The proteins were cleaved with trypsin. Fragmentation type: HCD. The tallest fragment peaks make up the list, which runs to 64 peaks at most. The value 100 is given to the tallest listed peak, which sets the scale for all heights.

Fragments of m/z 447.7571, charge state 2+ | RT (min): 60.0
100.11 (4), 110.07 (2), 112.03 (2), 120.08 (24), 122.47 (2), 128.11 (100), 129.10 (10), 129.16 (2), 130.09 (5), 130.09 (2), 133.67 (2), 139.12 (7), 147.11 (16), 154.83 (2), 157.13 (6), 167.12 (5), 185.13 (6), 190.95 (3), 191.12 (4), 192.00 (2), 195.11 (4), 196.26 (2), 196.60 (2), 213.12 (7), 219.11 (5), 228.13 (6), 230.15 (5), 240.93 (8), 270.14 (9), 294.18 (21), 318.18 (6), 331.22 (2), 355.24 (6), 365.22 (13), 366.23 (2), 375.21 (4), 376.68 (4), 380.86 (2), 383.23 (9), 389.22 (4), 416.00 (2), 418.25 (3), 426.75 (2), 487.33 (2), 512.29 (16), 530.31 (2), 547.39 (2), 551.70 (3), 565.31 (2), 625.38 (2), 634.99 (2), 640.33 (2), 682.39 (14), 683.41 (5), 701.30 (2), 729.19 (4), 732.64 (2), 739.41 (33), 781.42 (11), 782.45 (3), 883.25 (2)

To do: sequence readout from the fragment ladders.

Precursor neutral mass is 893.500 Da (m/z 447.7571, charge state 2+).

y ladder, starting at 19.018 for water plus a proton, read from the C-terminus:
y1 147.11: +128.09 = K
y2 294.18: +147.07 = F
y3 365.22: +71.04 = A
y4 512.29: +147.07 = F
y6 682.39: +170.10 = tentatively A + V, or G + L/I, order unknown
y7 739.41: +57.02 = G
Remainder from the last y ion to MH+: 155.10 = L/I with the terminal +42.01

b fragments, read from the N-terminus, starting with one proton (1.007):
b? 213.12: +212.11 = residues left unassigned
b? 270.14: +57.02 = G
b? 383.23: +113.09 = L/I

Result: [Acetyl]-IGGIFAFK, 893.501 Da (calculated). The mass differences alone cannot distinguish L from I.

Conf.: secure
Peaks accounted for: 147.11: y1, 294.18: y2, 365.22: y3, 512.29: y4, 682.39: y6, 739.41: y7, 213.12: b2, 270.14: b3, 383.23: b4, 129.10: y1-H2O, 130.09: y1-NH3, 195.11: b2-H2O, 128.11: a1, 185.13: a2, 191.12: int. FA-CO, 219.11: int. FA, 228.13: int. GGI, 318.18: int. GIF, 375.21: int. GGIF, 389.22: int. GIFA, 120.08: Imm-F